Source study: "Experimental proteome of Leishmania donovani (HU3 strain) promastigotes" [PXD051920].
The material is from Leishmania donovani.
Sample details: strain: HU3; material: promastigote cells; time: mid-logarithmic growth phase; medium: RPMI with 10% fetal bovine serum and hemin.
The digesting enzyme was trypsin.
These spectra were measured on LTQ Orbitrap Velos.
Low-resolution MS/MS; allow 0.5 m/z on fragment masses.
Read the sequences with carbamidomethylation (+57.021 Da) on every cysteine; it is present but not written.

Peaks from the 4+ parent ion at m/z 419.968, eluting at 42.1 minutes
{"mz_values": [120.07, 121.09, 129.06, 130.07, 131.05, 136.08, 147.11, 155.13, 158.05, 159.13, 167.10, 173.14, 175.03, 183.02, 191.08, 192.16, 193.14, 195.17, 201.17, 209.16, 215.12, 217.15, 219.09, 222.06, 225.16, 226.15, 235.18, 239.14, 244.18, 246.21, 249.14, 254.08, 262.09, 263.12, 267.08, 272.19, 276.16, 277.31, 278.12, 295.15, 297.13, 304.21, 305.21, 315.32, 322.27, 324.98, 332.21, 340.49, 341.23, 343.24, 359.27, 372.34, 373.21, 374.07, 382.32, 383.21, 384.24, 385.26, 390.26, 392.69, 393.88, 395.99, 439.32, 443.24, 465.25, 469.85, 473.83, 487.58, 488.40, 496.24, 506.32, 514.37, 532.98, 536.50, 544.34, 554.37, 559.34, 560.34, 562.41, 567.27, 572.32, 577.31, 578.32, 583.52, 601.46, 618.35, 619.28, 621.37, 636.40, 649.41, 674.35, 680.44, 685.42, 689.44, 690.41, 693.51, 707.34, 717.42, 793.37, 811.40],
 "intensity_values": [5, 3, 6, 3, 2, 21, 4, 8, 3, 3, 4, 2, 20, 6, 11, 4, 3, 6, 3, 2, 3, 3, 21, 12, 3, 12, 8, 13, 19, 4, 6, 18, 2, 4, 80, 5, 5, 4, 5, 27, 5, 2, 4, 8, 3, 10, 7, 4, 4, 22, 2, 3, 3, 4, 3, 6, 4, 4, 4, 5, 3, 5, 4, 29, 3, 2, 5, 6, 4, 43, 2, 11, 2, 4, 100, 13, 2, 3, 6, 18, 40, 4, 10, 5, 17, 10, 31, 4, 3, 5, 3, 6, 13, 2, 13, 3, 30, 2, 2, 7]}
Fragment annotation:
* 136.08 = immonium Y
* 147.11 = y1
* 222.06 = y4++
* 226.15 = y2-H2O
* 244.18 = y2
* 254.08 = b3-NH3
* 343.24 = y6++
* 372.34 = y3
* 443.24 = y4
* 544.34 = b10-H2O++
* 554.37 = y5-H2O or y9-H2O++
* 572.32 = y5
* 685.42 = y6
Plausible peptides:
  QAASHGNYYLEAKPK [99%]
Mods: none
Elemental formula: C75H113N21O23
Calculated monoisotopic mass: 1675.8318 Da
Intensity explained: 32%
Bonds covered: 6 of 14
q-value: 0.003